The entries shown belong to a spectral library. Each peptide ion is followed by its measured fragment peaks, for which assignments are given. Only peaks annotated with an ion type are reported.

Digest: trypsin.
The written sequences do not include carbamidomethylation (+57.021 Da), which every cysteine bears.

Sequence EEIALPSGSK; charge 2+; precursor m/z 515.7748
84.044	14	E-H2O immonium
84.081	18	K-NH3 immonium
86.096	100	L/I immonium
102.055	12	a1
129.102	20	y1-H2O
130.086	7	y1-NH3
147.112	12	y1
157.134	3	int. IA-CO
185.129	3	int. IA
231.097	4	a2
241.082	7	b2-H2O
259.091	8	b2
291.166	3	y3
329.145	2	int. PSGS
354.164	14	b3-H2O
378.197	2	y4
425.204	7	b4-H2O
475.249	33	y5
588.334	9	y6
659.371	12	y7
772.453	7	y8
Confidence: secure, 99%

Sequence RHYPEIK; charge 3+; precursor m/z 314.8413
86.098	14	L/I immonium
136.074	47	Y immonium
147.111	13	y1
260.196	47	y2
266.169	16	a2
294.164	96	b2
325.183	17	y5++
457.228	52	b3
486.291	100	y4
683.319	20	b5
Confidence: probable, 90%

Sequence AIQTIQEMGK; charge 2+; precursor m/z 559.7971
84.044	32	E-H2O immonium
84.081	10	K-NH3 immonium
86.096	100	L/I immonium
101.071	44	Q immonium
102.055	7	E immonium
104.053	6	M immonium
129.102	12	y1-H2O
130.086	6	y1-NH3
147.113	6	y1
157.133	79	a2
185.129	18	b2
204.134	15	y2
215.139	6	int. TI
242.150	5	int. IQ
258.109	10	int. QE
335.176	15	y3
464.221	10	y4
575.251	7	y5-NH3
592.275	12	y5
705.353	8	y6
806.407	16	y7
934.462	9	y8
Confidence: secure, 99%

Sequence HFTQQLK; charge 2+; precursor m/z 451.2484
84.044	23	Q-NH3 immonium
84.081	26	K-NH3 immonium
86.096	67	L/I immonium
101.071	20	Q immonium
110.071	100	H immonium
129.102	43	y1-H2O
130.086	14	y1-NH3
147.113	27	y1
257.139	32	a2
260.196	8	y2
285.134	22	b2
514.241	5	b4
617.358	20	y5
642.300	9	b5
764.428	16	y6
Confidence: probable, 95%